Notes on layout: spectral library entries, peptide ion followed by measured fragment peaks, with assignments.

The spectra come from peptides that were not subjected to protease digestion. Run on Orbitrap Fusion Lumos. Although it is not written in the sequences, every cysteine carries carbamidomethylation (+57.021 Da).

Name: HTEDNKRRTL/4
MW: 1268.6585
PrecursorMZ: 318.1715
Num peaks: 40
110.07 100 imm(H)
166.10 19
193.11 8
195.09 14
211.12 10 a2
221.10 14 b2-H2O
239.11 47 b2
256.14 17
306.12 20
389.25 11 y3
432.27 9
465.17 14 b4-H2O
483.18 13 b4
528.32 9 y4-NH3
543.34 15
545.35 9 y4
553.32 10
556.33 8
560.36 37
570.34 21
573.36 14
594.34 7
640.35 22
656.42 24 y5-NH3
657.37 26
666.40 9
673.44 59 y5
674.40 45
683.43 32
753.43 21
770.46 28 y6-NH3
772.41 10
787.49 39 y6
789.43 18
885.49 8 y7-NH3
900.46 11
902.51 14 y7
918.47 12
1013.55 7 y8-H2O
1031.56 8 y8
Match confidence: firm, 99%

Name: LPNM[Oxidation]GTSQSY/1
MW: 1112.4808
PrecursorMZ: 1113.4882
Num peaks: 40
138.05 23
183.15 47 a2
211.14 29 b2
212.10 73
216.10 33
262.08 37
295.14 35
325.19 60 b3
359.14 81 int. PNM[Oxidation]
380.23 21
399.13 21
408.22 35 b4-CH4SO
416.16 42 int. PNM[Oxidation]G
435.20 23
453.21 24
472.22 60 b4
499.20 58
517.21 36 int. PNM[Oxidation]GT
529.24 23 b5
538.30 21
548.28 23
566.29 31 b6-CH4SO
586.23 19
612.28 30 b6-H2O
630.29 26 b6
635.31 20
668.30 23
670.35 22
699.31 27 b7-H2O
725.31 20 y7-CH4SO
732.30 30
734.35 24
781.38 30 b8-CH4SO
827.37 25 b8-H2O
919.37 34
936.40 100 y9-CH4SO
1000.40 47 y9
1031.47 20
1032.46 25
1049.49 75 prec-CH4SO
Match confidence: firm, 99%

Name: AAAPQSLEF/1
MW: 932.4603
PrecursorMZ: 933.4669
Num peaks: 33
102.59 2
115.09 3 a2
121.49 3
121.81 3
129.17 4
135.67 4
136.08 5
218.30 4
226.12 8 int. PQ
232.38 5
272.88 6
311.24 7
313.15 9 int. PQS
348.79 6
365.74 6
426.23 9 int. PQSL
428.75 7
435.13 6
439.23 6 b5
459.07 7
509.57 8
526.26 8 b6
555.28 15 int. PQSLE
568.31 9
621.34 15 b7-H2O
639.34 34 b7
703.75 7
720.35 100 y6
750.38 10 b8-H2O
768.39 45 b8
791.39 31 y7
865.42 13
915.44 13
Match confidence: firm, 99%